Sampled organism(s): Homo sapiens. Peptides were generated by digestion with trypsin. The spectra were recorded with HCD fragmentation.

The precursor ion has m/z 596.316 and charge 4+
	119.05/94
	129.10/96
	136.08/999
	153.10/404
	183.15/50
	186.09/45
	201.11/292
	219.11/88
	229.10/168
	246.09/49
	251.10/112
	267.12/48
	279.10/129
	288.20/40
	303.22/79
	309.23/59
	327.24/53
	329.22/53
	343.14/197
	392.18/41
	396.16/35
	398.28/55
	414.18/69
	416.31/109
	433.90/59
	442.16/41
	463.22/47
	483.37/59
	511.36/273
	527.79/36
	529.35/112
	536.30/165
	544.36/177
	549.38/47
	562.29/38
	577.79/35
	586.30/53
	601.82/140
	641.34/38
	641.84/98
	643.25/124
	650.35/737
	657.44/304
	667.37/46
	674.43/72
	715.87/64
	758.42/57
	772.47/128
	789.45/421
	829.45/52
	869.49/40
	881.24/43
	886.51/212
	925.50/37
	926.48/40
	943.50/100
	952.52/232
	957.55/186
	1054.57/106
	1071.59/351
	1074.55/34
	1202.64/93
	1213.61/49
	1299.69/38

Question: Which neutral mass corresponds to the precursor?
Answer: Using (m/z − 1.00728) × 4, the mass is 2381.235 Da.

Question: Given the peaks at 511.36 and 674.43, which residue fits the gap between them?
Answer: The gap is 163.07, which matches tyrosine (Y), residue mass 163.06.

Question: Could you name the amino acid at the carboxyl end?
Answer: That is lysine (K).

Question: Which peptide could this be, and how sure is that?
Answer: KVVALYDYMPMNANDLQLRK (prob. 99%)

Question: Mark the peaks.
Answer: {"y2": 303.22, "y4": 544.36, "y5": 657.44, "y5(2+)": 329.22, "y6": 772.47, "y7": 886.51, "y8": 957.55, "y9": 1071.59, "y9(2+)": 536.30, "y10": 1202.64, "y10(2+)": 601.82, "y11": 1299.69, "y11(2+)": 650.35, "y11(3+)": 433.90, "y12(2+)": 715.87, "b3": 327.24, "b5": 511.36, "b6": 674.43, "b7": 789.45, "b8": 952.52, "y1-H2O": 129.10, "y7-NH3": 869.49, "y9-NH3": 1054.57, "y9-NH3(2+)": 527.79, "y11-H2O(2+)": 641.34, "y11-NH3(2+)": 641.84, "b3-H2O": 309.23, "a5": 483.37, "NA internal": 186.09, "MP-CO internal": 201.11, "MP internal": 229.10, "MN internal": 246.09, "YD-CO internal": 251.10, "YD internal": 279.10, "PMN internal": 343.14, "LYD internal": 392.18, "PMNA internal": 414.18, "YDY internal": 442.16, "ALYD internal": 463.22, "PMNAND internal": 643.25, "immonium Y": 136.08}

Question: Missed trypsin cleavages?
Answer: n = 2; after K1 and R19.

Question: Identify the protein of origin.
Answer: Tyrosine-protein kinase BTK (BTK, Q06187), residues 218 to 237.

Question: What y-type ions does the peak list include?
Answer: y2, y4, y5, y6, y7, y8, y9, y10, y11 and y12.

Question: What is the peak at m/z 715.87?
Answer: m/z 715.87 is labelled y12(2+), which refers to the last 12 residues (MPMNANDLQLRK), charge 2+.